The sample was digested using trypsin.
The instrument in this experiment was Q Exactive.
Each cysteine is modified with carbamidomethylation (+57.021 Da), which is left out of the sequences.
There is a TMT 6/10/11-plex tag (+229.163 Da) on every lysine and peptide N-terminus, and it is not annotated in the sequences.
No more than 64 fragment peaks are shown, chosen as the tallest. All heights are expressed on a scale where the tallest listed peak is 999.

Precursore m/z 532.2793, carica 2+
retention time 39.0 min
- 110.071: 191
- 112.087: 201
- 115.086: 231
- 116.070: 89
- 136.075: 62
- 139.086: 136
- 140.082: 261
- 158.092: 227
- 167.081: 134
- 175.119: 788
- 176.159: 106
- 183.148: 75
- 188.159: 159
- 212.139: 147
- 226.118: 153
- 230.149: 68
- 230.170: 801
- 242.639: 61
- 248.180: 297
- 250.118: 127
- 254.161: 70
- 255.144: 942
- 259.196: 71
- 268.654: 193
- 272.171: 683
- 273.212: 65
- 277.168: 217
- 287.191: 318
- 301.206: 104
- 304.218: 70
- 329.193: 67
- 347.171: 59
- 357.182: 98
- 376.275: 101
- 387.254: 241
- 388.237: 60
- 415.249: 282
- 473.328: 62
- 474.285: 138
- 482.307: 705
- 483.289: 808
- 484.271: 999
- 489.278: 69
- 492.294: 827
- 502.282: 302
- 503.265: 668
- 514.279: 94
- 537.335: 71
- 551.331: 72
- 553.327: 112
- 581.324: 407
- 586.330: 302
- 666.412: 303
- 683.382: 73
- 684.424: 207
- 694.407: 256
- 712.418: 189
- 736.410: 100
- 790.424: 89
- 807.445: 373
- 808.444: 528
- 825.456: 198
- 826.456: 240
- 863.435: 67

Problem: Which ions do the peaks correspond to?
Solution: y1 (175.119); y2 (272.171); y4 (482.307); b1 (287.191); b2 (415.249); y1-NH3 (158.092); y2-H2O (254.161); y2-NH3 (255.144); y5-H3PO4 (551.331); b3-H3PO4 (484.271); b4-H3PO4 (581.324); b5-H3PO4 (694.407); a1 (259.196); a2 (387.254); precursor-H3PO4²⁺ (483.289); Imm-R-NH3 (112.087); intact tag (230.170)

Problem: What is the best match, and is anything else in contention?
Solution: GQS[Phospho]PLPR
Confidence: 99%

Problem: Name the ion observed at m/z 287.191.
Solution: The peak at m/z 287.191 is b1: the first residue (G), charge 1+.

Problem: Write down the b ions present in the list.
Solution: b1 and b2.